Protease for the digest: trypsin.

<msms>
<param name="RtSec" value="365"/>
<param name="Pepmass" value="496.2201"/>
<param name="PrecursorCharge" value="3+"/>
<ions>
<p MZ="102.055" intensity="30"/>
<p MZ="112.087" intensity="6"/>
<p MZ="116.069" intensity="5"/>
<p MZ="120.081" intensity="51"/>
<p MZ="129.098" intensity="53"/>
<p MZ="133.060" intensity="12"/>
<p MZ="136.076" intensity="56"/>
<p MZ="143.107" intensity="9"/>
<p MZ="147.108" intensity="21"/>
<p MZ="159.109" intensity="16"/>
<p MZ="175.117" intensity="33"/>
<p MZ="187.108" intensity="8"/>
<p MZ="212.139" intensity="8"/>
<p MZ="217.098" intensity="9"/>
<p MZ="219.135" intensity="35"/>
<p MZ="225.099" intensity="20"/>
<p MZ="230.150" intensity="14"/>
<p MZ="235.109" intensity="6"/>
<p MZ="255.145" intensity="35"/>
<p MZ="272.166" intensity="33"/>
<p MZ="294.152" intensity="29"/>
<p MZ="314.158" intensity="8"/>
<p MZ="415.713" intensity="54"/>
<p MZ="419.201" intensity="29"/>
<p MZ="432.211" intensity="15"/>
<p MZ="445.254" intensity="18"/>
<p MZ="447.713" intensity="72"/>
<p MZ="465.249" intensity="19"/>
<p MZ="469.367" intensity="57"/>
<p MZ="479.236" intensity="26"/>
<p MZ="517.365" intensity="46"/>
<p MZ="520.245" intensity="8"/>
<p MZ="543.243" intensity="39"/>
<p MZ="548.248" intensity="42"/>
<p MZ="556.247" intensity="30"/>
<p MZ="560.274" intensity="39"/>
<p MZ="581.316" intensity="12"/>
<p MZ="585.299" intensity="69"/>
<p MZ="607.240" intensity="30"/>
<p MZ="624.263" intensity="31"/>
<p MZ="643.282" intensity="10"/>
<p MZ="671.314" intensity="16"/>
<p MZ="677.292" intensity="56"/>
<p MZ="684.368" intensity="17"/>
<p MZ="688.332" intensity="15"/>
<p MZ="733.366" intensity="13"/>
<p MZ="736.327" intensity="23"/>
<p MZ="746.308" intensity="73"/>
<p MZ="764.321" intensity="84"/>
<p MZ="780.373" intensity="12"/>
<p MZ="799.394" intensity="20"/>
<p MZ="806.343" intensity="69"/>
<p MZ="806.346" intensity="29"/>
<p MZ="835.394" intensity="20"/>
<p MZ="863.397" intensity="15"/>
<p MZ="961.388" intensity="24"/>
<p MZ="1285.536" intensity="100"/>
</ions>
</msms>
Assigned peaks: 294.152 = y2+ +M(ox)K; 624.263 = y5+ +QSD; 419.201 = b3+ +RFD; 548.248 = b4+ +E; 677.292 = b5+ +E; 764.321 = b6+ +S; 863.397 = b7+ +V; 230.150 = y2-CH4SO+; 432.211 = y4-CH4SO+; 607.240 = y5-NH3+; 746.308 = b6-H2O+; 736.327 = a6+; 835.394 = a7+; 102.055 = immonium E; 112.087 = immonium R-NH3; 120.081 = immonium F
Proposed peptide: RFDEESVQSDM(ox)K - confident, 99%
Molecular formula: C60H95N17O25S | Calculated monoisotopic mass: 1485.6406 Da | Precursor error: -1.4 ppm | Explained intensity: 32% | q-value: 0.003 | Neutral mass: 1485.638 Da